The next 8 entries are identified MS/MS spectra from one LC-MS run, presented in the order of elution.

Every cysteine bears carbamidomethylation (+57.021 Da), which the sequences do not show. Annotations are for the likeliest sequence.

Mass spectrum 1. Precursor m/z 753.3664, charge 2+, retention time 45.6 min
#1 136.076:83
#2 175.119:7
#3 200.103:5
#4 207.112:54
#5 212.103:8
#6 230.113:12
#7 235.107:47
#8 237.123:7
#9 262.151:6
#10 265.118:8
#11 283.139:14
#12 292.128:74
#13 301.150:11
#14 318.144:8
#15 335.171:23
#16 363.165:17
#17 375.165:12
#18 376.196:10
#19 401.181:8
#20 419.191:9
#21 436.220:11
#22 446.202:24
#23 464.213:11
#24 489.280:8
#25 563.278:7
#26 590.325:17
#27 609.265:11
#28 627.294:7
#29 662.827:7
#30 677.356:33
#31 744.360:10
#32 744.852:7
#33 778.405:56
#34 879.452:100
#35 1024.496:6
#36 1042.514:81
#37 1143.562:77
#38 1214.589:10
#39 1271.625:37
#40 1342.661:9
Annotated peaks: y1 +R 175.119, y2 +S 262.151, y3 +N 376.196, y4 +L 489.280, y5 +T 590.325, y6 +S 677.356, y7 +T 778.405, y8 +T 879.452, y9 +Y 1042.514, y10 +T 1143.562, y11 +A 1214.589, y12 +G 1271.625, y13 +A 1342.661, b2 +YA 235.107, b3 +G 292.128, b4 +A 363.165, b5 +T 464.213, y9-H2O 1024.496, y10-H2O^2+ 563.278, y13-H2O^2+ 662.827, b5-H2O 446.202, b6-H2O 609.265, a2 207.112, a4 335.171, a5 436.220, precursor-H2O^2+ 744.360, precursor-NH3^2+ 744.852, int AGA 200.103, int GAT-H2O 212.103, int GAT 230.113, int TY-CO 237.123, int TY 265.118, int AGAT 301.150, imm. Y 136.076
Hits:
1. YAGATYTTSTLNSR 99%

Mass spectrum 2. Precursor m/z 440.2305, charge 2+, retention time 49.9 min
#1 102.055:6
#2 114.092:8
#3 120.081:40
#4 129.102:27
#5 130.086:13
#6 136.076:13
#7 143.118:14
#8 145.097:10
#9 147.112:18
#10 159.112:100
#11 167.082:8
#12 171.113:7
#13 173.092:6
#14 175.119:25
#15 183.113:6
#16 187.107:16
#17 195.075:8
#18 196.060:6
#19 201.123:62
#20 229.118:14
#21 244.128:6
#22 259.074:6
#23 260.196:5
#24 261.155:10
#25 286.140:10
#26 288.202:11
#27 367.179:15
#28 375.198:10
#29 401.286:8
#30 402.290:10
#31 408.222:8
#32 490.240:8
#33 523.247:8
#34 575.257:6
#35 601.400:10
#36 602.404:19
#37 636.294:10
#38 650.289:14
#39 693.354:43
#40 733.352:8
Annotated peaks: y1 +K 147.112, y2 +N 261.155, y3 +F 408.222, y4 +D 523.247, y6 +GL 693.354, b2 +SV 187.107, b3 +G 244.128, b7 733.352, y1-H2O 129.102, y1-NH3 130.086, a2 159.112, int GL-CO 143.118, int GL 171.113, int LD-CO 201.123, int LD 229.118, int GLD 286.140, imm. F 120.081
Hits:
1. SVGLDFNK 99%

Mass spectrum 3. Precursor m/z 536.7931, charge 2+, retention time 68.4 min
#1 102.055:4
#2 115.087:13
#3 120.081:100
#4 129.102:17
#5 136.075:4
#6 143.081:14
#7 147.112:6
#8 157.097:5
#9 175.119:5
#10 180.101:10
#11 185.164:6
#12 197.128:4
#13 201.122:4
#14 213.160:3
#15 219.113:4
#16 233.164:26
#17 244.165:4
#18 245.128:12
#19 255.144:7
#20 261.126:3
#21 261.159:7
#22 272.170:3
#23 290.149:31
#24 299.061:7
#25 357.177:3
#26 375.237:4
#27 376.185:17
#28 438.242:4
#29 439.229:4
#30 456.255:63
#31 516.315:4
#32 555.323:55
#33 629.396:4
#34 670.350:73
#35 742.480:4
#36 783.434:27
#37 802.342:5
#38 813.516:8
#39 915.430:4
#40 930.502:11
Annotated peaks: y1 +R 175.119, y2 +P 272.170, y4 +PS 456.255, y5 +V 555.323, y6 +D 670.350, y7 +I 783.434, y8 +F 930.502, b2 +AA 143.081, b3 +F 290.149, y2-NH3 255.144, y4-H2O 438.242, y4-NH3 439.229, a2 115.087, int VP 197.128, int AF 219.113, int FI-CO 233.164, int FI 261.159, int FID 376.185, imm. F 120.081
Hits:
1. AAFIDVPSPR 99%

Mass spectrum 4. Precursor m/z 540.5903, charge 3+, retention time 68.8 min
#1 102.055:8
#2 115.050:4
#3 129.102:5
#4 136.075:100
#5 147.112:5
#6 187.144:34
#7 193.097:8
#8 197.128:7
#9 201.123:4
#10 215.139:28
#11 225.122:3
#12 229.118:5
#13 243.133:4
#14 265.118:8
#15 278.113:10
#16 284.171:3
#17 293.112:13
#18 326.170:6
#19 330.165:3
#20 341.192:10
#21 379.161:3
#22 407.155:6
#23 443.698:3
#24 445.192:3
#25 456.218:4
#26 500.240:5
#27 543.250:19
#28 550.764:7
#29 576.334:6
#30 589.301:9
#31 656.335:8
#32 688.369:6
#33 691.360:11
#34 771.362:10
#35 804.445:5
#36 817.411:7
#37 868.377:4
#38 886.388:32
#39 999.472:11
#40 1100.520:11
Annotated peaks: y1 +K 147.112, y2 +H 284.171, y3 +G 341.192, y4 +D 456.218, y5 +S 543.250, y6 +I 656.335, y7 +D 771.362, y8 +D 886.388, y8^2+ 443.698, y9 +I 999.472, y9^2+ 500.240, y10 +T 1100.520, y10^2+ 550.764, b2 +GG 115.050, b3 +Y 278.113, b4 +E 407.155, y1-H2O 129.102, y8-H2O 868.377, a4 379.161, int IT-CO 187.144, int IT-H2O 197.128, int IS 201.123, int IT 215.139, int EI-H2O 225.122, int ID 229.118, int EI 243.133, int YE-CO 265.118, int YE 293.112, int TID 330.165, int TIDD 445.192, imm. E 102.055, imm. Y 136.075
Hits:
1. GGYEITIDDISDGHK 99%
Likely co-fragmented peptide: KLESMVELDSTLQK, 3+, precursor 540.96. Ions: y5 576.334, b5 589.301, b6 688.369, y6 691.360, y7 804.445, b7 817.411

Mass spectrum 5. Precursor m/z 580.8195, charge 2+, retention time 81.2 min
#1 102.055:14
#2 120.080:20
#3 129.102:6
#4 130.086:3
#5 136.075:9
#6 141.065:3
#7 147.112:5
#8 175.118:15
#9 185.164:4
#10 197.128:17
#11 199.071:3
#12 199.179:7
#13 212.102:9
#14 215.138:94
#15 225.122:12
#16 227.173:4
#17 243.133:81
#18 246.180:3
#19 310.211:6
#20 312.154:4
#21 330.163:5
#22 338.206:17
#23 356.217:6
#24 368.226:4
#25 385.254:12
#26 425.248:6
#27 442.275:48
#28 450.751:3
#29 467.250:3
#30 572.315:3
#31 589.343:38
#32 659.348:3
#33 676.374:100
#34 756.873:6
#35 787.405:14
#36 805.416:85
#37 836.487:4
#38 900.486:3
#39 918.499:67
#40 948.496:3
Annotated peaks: y1 +R 175.118, y3 +PL 385.254, y4 +G 442.275, y5 +F 589.343, y6 +S 676.374, y7 +E 805.416, y8 +L 918.499, b2 +EL 243.133, b3 +L 356.217, y3-NH3 368.226, y4-NH3 425.248, y5-NH3 572.315, y6-NH3 659.348, y7-H2O 787.405, y8-H2O 900.486, y8-H2O^2+ 450.751, b2-H2O 225.122, b3-H2O 338.206, b4-H2O 467.250, a1 102.055, a2 215.138, int LL-CO 199.179, int LL 227.173, int LES-H2O 312.154, int LES 330.163, imm. F 120.080
Hits:
1. ELLESFGPLR 99%

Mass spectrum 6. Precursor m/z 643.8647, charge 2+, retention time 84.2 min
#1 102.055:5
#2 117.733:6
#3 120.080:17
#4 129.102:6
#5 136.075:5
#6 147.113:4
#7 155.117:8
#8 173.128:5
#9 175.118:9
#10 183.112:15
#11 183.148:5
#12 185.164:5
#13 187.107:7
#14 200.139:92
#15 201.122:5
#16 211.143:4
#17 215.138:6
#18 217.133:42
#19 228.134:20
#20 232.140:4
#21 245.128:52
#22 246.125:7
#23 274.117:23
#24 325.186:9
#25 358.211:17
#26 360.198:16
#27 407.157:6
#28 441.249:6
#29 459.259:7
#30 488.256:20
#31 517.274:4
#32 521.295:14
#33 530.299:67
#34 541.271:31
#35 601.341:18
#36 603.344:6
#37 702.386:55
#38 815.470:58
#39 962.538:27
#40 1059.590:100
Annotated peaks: y1 +R 175.118, y2 +G 232.140, y4 +GA 360.198, y5 +Q 488.256, y6 +L 601.341, y7 +T 702.386, y8 +L 815.470, y9 +F 962.538, y10 +P 1059.590, y10^2+ 530.299, b2 +NL 228.134, b3 +P 325.186, y10-H2O^2+ 521.295, a2 200.139, int LP-CO 183.148, int LP 211.143, int LT 215.138, int PF-CO 217.133, int PF 245.128, int LPF 358.211, int PFLT 459.259, imm. F 120.080
Hits:
1. NLPFLTLQGAGR 99%

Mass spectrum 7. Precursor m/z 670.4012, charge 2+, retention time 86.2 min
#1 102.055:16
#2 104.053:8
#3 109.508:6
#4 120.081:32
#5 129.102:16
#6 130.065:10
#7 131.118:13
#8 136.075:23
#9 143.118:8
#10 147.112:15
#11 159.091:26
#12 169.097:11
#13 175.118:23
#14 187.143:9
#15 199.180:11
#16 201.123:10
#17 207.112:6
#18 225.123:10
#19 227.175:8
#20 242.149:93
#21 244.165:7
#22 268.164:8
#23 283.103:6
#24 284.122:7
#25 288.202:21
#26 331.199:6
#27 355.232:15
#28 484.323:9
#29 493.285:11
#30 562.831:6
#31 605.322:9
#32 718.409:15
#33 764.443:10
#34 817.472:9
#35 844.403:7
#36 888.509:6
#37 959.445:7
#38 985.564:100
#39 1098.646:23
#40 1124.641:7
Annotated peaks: y1 +R 175.118, y2 +L 288.202, y5 +TTD 605.322, y6 +I 718.409, y7 +V 817.472, y8 +A 888.509, y9 +P 985.564, y9^2+ 493.285, y10 +L 1098.646, b2 +LQ 242.149, b3 +L 355.232, b2-NH3 225.123, int PA 169.097, int PAV 268.164
Hits:
1. LQLPAVITTDLR 99%

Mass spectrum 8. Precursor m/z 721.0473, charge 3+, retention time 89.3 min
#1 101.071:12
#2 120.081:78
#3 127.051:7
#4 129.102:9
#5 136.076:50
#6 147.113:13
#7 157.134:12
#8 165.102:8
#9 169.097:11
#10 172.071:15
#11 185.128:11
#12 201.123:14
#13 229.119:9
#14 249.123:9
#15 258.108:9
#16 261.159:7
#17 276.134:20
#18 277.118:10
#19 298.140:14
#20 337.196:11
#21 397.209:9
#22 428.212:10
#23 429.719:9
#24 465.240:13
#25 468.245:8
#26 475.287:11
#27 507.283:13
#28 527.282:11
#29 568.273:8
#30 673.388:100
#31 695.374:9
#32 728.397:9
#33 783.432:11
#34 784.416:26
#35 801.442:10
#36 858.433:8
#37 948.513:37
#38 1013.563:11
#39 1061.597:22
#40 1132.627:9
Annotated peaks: y1 +K 147.113, y4 +TQV 475.287, y6 +PT 673.388, y6^2+ 337.196, y7 +Q 801.442, y8 +F 948.513, y9 +L 1061.597, y10 +A 1132.627, b2 +GN 172.071, b6 568.273, y1-H2O 129.102, y7-H2O 783.432, y7-NH3 784.416, int AL-CO 157.134, int PA 169.097, int AL 185.128, int EV-CO 201.123, int EV 229.119, int LF 261.159, int FQ 276.134, int PAE 298.140, int PAEV 397.209, int QPTT 428.212, int PAEVA 468.245, int PTTQV 527.282, imm. Q 101.071, imm. F 120.081, imm. Y 136.076
Hits:
1. GNPAEVALNYALFQPTTQVK 90%

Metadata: The analysed material came from Marchantia polymorpha. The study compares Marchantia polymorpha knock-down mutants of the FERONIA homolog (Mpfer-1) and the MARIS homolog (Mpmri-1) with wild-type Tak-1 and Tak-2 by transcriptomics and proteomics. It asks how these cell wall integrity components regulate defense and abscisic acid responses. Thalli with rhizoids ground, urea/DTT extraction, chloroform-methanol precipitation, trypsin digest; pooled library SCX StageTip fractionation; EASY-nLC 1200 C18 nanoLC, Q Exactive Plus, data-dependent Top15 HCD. Sample details: run type: fraction series; material: thallus with rhizoids; pooled conditions: Tak-1, Tak-2, Mpfer-1, Mpmri-1; extract: strong cation exchange fractionation; fraction: SCX fraction 7. The protease here was trypsin. Acquired on Q Exactive Plus with HCD.